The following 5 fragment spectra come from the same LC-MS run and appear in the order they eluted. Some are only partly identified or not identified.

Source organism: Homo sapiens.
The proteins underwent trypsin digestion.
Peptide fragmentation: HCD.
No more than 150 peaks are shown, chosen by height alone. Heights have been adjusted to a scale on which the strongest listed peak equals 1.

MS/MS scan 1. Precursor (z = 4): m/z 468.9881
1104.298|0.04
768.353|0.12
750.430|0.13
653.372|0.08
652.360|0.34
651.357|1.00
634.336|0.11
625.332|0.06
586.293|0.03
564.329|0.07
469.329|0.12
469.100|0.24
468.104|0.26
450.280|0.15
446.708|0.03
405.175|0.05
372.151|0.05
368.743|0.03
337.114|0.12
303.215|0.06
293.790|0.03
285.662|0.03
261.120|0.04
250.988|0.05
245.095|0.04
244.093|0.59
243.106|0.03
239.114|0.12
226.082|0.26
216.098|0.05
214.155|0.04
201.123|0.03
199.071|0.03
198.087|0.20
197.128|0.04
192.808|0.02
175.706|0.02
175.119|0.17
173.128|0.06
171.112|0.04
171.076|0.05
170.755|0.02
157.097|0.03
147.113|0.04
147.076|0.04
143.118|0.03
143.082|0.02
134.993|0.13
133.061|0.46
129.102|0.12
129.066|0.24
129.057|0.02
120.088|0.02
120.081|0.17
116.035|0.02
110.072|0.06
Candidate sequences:
- N(+0.98)QQITHANNTVSNFKR	fair, 70%
- NQQ(+0.98)ITHANNTVSNFKR	speculative, 15%
- NQ(+0.98)QITHANNTVSNFKR	speculative, 10%
Source protein: Heat shock protein 105 kDa (HSPH1, Q92598); Protein positions: 54-69; Measured neutral mass: 1871.923 Da
Annotated peaks for the first candidate: [(110.07, "immonium H"), (120.08, "immonium F"), (173.13, "int. TV-CO"), (175.12, "y1"), (201.12, "int. TV"), (216.10, "a2"), (226.08, "b2-H2O"), (239.11, "int. TH"), (244.09, "b2"), (245.10, "b2 M+1"), (303.22, "y2"), (372.15, "b3"), (450.28, "y3"), (564.33, "y4"), (586.29, "b5"), (634.34, "y5-NH3"), (651.36, "y5"), (652.36, "y5 M+1"), (750.43, "y6")]

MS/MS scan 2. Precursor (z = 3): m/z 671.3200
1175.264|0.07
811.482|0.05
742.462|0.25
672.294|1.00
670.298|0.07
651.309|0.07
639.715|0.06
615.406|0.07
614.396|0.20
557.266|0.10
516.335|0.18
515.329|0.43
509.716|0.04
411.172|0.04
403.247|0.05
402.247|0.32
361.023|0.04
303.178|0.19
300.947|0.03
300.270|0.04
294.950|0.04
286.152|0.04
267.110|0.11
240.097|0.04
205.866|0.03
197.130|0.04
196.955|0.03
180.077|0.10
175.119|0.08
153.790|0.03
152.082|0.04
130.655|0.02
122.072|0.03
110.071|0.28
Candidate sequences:
- HETYHQ(+0.98)QGQC(+57.02)QVLVQR	speculative, 30%
- HETYHQQ(+0.98)GQC(+57.02)QVLVQR	speculative, 25%
- HETYHQQGQC(+57.02)QVLVQR isolated at M+1	speculative, 20%
- HETYHQQGQ(+0.98)C(+57.02)QVLVQR	speculative, 10%
- something else	speculative, 15%
Source protein: Telethonin (TCAP, O15273); Protein positions: 48-63; Measured neutral mass: 2010.938 Da
Annotated peaks for the first candidate: [(110.07, "immonium H"), (175.12, "y1"), (267.11, "b2"), (286.15, "y2-NH3"), (303.18, "y2"), (402.25, "y3"), (403.25, "y3 M+1"), (515.33, "y4"), (516.34, "y4 M+1"), (614.40, "y5"), (742.46, "y6")]

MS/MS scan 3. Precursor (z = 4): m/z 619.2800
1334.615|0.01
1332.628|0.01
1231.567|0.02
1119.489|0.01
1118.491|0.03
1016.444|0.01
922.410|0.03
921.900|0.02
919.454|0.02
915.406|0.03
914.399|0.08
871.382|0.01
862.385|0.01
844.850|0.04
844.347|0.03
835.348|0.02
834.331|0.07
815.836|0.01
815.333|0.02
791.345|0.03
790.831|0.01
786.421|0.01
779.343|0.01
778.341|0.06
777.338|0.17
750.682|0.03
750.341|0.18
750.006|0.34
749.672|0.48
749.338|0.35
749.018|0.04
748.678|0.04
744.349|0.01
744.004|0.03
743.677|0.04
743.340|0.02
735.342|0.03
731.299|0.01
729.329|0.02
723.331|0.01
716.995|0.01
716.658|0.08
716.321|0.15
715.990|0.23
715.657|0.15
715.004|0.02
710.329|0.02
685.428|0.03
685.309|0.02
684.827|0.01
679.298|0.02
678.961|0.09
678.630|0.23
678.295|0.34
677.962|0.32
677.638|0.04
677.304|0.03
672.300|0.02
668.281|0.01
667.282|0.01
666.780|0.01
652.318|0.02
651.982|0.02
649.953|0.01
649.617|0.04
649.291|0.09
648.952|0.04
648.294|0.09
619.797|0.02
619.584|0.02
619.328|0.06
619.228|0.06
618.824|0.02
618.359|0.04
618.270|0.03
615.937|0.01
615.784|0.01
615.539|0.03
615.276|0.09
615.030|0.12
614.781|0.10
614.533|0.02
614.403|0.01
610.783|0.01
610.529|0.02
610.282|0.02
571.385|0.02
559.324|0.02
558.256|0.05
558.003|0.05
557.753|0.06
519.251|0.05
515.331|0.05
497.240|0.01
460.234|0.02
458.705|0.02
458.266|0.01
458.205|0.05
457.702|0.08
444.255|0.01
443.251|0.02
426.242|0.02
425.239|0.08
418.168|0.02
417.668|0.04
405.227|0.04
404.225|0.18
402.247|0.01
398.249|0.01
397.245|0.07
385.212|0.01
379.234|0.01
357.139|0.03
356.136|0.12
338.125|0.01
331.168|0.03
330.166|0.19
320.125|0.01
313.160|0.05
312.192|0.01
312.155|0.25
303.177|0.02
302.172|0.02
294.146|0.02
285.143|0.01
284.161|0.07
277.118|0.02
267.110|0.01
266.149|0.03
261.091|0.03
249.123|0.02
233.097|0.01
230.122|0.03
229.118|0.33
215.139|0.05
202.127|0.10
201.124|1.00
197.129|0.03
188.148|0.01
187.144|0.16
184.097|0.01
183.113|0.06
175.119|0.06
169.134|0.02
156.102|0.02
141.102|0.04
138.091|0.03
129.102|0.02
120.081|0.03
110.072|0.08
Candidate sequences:
- DLTLSTRPEEGC(+57.02)SLHEEDTQR isolated at M+1	good, 90%
Monoisotopic mass: 2472.1187 Da; Source protein: Telethonin (TCAP, O15273); Protein positions: 27-47; Measured neutral mass: 2473.091 Da (M+1 peak)
Annotated peaks: [(110.07, "immonium H"), (175.12, "y1"), (187.14, "int. LT-CO"), (188.15, "int. LT-CO M+1"), (197.13, "int. LT-H2O"), (201.12, "a2"), (202.13, "a2 M+1"), (215.14, "int. LT"), (229.12, "b2"), (230.12, "b2 M+1"), (267.11, "int. HE"), (302.17, "a3"), (312.16, "b3-H2O"), (313.16, "b3-H2O M+1"), (330.17, "b3"), (331.17, "b3 M+1"), (385.21, "b7-H2O++"), (404.23, "y3"), (405.23, "y3 M+1"), (425.24, "b4-H2O"), (426.24, "b4-H2O M+1"), (443.25, "b4"), (444.26, "b4 M+1"), (457.70, "y7++"), (458.21, "y7++ M+1"), (458.71, "y7++ M+2"), (519.25, "y4"), (557.75, "y9++"), (558.26, "y9++ M+1"), (614.53, "precursor-H2O++++"), (614.78, "precursor-NH3++++"), (615.03, "precursor-NH3++++ M+1"), (615.28, "precursor-NH3++++ M+2"), (648.29, "y5"), (677.64, "y17+++"), (777.34, "y6"), (778.34, "y6 M+1"), (779.34, "y6 M+2"), (835.35, "y14-NH3++"), (914.40, "y7"), (915.41, "y7 M+1"), (921.90, "y15++")]

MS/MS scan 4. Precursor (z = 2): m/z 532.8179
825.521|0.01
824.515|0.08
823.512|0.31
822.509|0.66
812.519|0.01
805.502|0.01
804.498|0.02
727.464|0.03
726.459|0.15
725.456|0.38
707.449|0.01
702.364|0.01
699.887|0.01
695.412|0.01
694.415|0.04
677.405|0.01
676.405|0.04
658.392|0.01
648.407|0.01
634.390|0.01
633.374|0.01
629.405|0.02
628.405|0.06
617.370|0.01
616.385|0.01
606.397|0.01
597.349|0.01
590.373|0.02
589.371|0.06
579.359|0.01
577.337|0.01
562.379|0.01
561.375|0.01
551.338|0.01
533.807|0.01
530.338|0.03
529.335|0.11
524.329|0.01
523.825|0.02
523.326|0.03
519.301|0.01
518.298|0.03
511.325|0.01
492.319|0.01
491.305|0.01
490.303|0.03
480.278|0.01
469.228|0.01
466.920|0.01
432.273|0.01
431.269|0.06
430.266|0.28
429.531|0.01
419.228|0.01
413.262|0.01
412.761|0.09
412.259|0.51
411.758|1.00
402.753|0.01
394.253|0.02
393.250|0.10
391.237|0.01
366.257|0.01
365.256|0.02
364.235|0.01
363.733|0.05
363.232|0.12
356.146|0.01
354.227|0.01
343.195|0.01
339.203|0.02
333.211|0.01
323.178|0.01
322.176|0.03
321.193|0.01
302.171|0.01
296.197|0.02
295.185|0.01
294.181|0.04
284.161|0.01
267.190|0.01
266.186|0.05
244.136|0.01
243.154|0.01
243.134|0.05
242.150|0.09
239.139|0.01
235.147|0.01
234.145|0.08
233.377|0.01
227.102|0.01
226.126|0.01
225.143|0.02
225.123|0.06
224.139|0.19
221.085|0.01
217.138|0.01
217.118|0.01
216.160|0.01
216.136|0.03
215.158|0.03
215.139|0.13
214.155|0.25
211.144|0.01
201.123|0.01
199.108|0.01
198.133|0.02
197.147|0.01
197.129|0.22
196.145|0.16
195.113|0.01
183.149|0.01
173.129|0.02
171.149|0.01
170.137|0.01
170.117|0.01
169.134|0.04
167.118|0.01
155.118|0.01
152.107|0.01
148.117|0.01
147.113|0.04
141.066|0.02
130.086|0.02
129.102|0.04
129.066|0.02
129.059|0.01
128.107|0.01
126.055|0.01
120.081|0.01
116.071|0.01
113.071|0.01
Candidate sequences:
- QLPPVVPVSK isolated at M+1	fair, 80%
- Q(+0.98)LPPVVPVSK	speculative, 5%
Source protein: Telethonin (TCAP, O15273); Protein positions: 139-148; Measured neutral mass: 1063.621 Da (M+1 peak)
Annotated peaks for the first candidate: [(129.10, "y1-H2O"), (130.09, "y1-NH3"), (147.11, "y1"), (148.12, "y1 M+1"), (167.12, "int. PP-CO"), (169.13, "int. PV-CO"), (170.14, "int. PV-CO M+1"), (183.15, "int. LP-CO"), (195.11, "int. PP"), (197.13, "int. PV"), (198.13, "int. PV M+1"), (211.14, "int. LP"), (214.16, "a2"), (215.16, "a2 M+1"), (216.14, "y2-H2O"), (216.16, "a2 M+2"), (217.12, "y2-NH3"), (217.14, "y2-H2O M+1"), (224.14, "b2-H2O"), (225.12, "b2-NH3"), (225.14, "b2-H2O M+1"), (226.13, "b2-NH3 M+1"), (234.15, "y2"), (235.15, "y2 M+1"), (242.15, "b2"), (243.15, "b2 M+1"), (284.16, "int. PVS"), (294.18, "int. PPV"), (295.19, "int. PPV M+1"), (296.20, "int. PVV"), (321.19, "b3-H2O"), (322.18, "b3-NH3"), (323.18, "b3-NH3 M+1"), (333.21, "y3"), (339.20, "b3"), (354.23, "y7-H2O++"), (363.23, "y7++"), (363.73, "y7++ M+1"), (364.24, "y7++ M+2"), (393.25, "int. PPVV"), (394.25, "int. PPVV M+1"), (402.75, "y8-H2O++"), (411.76, "y8++"), (412.26, "y8++ M+1"), (412.76, "y8++ M+2"), (413.26, "y8++ M+3"), (419.23, "b4-NH3"), (430.27, "y4"), (431.27, "y4 M+1"), (432.27, "y4 M+2"), (490.30, "int. PPVVP"), (491.31, "int. PPVVP M+1"), (492.32, "int. PVVPV"), (511.33, "y5-H2O"), (518.30, "b5-NH3"), (519.30, "b5-NH3 M+1"), (523.33, "precursor-H2O++"), (523.83, "precursor-H2O++ M+1"), (524.33, "precursor-H2O++ M+2"), (529.34, "y5"), (530.34, "y5 M+1"), (589.37, "int. PPVVPV"), (590.37, "int. PPVVPV M+1"), (606.40, "a6"), (616.39, "b6-H2O"), (617.37, "b6-NH3"), (628.41, "y6"), (629.41, "y6 M+1"), (634.39, "b6"), (707.45, "y7-H2O"), (725.46, "y7"), (726.46, "y7 M+1"), (727.46, "y7 M+2"), (804.50, "y8-H2O"), (805.50, "y8-H2O M+1"), (822.51, "y8"), (823.51, "y8 M+1"), (824.52, "y8 M+2"), (825.52, "y8 M+3")]

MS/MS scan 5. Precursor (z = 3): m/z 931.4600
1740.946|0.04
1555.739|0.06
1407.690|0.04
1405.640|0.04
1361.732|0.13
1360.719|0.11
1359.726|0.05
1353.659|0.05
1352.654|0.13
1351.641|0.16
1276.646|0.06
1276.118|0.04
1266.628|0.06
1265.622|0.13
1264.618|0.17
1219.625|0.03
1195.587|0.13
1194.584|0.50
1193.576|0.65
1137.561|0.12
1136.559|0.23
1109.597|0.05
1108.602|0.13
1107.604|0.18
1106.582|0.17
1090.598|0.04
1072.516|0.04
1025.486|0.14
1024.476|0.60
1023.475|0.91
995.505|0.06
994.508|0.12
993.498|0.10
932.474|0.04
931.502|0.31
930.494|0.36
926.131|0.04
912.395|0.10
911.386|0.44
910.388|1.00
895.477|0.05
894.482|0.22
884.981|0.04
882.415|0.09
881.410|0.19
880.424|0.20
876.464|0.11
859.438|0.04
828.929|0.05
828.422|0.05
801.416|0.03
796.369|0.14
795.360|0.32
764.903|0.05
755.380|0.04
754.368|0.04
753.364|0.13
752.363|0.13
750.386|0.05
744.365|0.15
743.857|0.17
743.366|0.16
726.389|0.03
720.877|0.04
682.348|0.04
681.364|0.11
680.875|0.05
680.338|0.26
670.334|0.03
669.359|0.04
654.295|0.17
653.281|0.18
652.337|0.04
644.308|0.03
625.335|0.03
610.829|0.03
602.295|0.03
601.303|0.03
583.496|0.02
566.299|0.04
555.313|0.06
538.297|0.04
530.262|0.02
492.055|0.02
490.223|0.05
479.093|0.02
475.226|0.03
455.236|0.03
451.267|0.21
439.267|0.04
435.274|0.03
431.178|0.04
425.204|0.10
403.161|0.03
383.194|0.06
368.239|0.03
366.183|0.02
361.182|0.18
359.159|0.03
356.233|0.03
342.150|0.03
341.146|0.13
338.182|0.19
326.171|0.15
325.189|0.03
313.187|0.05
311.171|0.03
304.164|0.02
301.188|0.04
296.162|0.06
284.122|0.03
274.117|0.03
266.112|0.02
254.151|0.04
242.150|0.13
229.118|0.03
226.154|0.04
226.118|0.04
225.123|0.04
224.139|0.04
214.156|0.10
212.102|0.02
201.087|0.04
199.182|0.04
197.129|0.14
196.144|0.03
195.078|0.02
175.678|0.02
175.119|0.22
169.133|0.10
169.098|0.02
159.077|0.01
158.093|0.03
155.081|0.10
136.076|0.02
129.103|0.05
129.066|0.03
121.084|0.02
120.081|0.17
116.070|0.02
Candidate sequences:
- QLAELNKNPVEGFSAGLIDDNDLYR isolated at M+1	tentative, 55%
- QLAELNKN(+0.98)PVEGFSAGLIDDNDLYR	speculative, 30%
- QLAELN(+0.98)KNPVEGFSAGLIDDNDLYR	speculative, 10%
Source protein: Ubiquitin-conjugating enzyme E2 G1 (UBE2G1, P62253); Protein positions: 13-37; Measured neutral mass: 2791.358 Da (M+1 peak)
Annotated peaks for the first candidate: [(120.08, "immonium F"), (121.08, "immonium F M+1"), (129.07, "int. AG"), (136.08, "immonium Y"), (158.09, "y1-NH3"), (159.08, "int. SA"), (169.13, "int. PV-CO"), (175.12, "y1"), (197.13, "int. PV"), (201.09, "int. AE"), (212.10, "int. NP"), (214.16, "a2"), (224.14, "b2-H2O"), (225.12, "b2-NH3"), (229.12, "int. VE"), (242.15, "b2"), (296.16, "b3-NH3"), (311.17, "int. NPV"), (313.19, "b3"), (326.17, "int. PVE"), (338.18, "y2"), (383.19, "int. PVEG"), (425.20, "b4-NH3"), (439.27, "int. KNPV"), (451.27, "y3"), (530.26, "int. PVEGF"), (555.31, "b5"), (566.30, "y4"), (652.34, "b6-NH3"), (669.36, "b6"), (680.34, "y5"), (720.88, "b13++"), (755.38, "b14-H2O++"), (795.36, "y6"), (796.37, "y6 M+1"), (828.42, "b16++"), (828.93, "b16++ M+1"), (910.39, "y7"), (911.39, "y7 M+1"), (912.40, "y7 M+2"), (1023.48, "y8"), (1024.48, "y8 M+1"), (1025.49, "y8 M+2"), (1090.60, "b10-NH3"), (1107.60, "b10"), (1108.60, "b10 M+1"), (1109.60, "b10 M+2"), (1136.56, "y9"), (1137.56, "y9 M+1"), (1193.58, "y10"), (1194.58, "y10 M+1"), (1195.59, "y10 M+2"), (1219.63, "b11-NH3"), (1264.62, "y11"), (1265.62, "y11 M+1"), (1266.63, "y11 M+2"), (1276.65, "b12-NH3"), (1351.64, "y12"), (1352.65, "y12 M+1"), (1353.66, "y12 M+2"), (1555.74, "y14")]